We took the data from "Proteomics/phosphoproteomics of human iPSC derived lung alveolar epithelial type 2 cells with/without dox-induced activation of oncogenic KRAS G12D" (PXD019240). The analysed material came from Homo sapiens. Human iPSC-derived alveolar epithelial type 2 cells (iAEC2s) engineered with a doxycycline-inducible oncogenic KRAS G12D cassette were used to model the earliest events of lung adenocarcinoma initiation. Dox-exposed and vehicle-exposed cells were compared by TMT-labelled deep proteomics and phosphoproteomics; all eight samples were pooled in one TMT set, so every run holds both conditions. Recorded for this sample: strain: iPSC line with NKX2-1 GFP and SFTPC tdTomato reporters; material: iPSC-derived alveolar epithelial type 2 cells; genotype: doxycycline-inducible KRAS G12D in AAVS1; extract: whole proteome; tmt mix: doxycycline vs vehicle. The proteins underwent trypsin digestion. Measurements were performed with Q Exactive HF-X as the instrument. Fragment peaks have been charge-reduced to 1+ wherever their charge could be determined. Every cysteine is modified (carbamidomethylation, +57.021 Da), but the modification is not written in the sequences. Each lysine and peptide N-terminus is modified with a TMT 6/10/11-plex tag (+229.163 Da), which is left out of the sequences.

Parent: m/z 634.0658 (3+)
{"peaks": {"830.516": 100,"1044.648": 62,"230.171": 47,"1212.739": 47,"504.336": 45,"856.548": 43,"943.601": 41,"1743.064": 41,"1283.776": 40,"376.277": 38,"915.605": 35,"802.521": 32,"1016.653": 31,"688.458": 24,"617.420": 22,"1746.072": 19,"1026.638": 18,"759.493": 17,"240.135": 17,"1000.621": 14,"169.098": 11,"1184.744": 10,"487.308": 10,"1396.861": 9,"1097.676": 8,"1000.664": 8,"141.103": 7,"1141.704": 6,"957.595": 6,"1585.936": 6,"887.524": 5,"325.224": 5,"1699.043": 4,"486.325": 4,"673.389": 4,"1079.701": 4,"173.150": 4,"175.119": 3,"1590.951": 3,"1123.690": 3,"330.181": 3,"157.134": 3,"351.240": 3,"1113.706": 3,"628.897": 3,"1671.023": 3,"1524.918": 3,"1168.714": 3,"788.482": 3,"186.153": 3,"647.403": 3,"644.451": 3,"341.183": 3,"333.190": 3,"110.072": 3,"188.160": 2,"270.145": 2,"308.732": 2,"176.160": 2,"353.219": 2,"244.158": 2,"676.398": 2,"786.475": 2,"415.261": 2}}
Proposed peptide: GKGEITPAAIQK - 0.99
Modified residues: only the fixed ones | Chemical formula: C77[13C]12H153N18[15N]3O23 | Monoisotopic mass: 1899.1762 Da | Mass error: -0.3 ppm | Matched intensity: 82% | Backbone bonds with an ion: 10 of 11 | Protein: Protein SSXT (SS18, Q15532) | Taxon: Homo sapiens | Neutral mass: 1899.176 Da | Residues the ladder does not order: G1-K2
Identified fragments:
- int. PA-CO, 141.103
- int. PA, 169.098
- cleaved tag, 230.171
- int. PAA, 240.135
- y2-NH3^2, 244.158
- int. TPA, 270.145
- int. TPAA, 341.183
- b3^2, 351.240
- int. PAAI, 353.219
- y1, 376.277
- y2-H2O, 486.325
- y2-NH3, 487.308
- y2, 504.336
- y3, 617.420
- b2, 644.451
- y4, 688.458
- y5, 759.493
- a4, 802.521
- b4, 830.516
- y6, 856.548
- a5, 915.605
- b5, 943.601
- y7, 957.595
- a6, 1016.653
- b6-H2O, 1026.638
- b6, 1044.648
- a7, 1113.706
- b7-H2O, 1123.690
- b7, 1141.704
- a8, 1184.744
- b8, 1212.739
- b9, 1283.776
- b10, 1396.861
- b11, 1524.918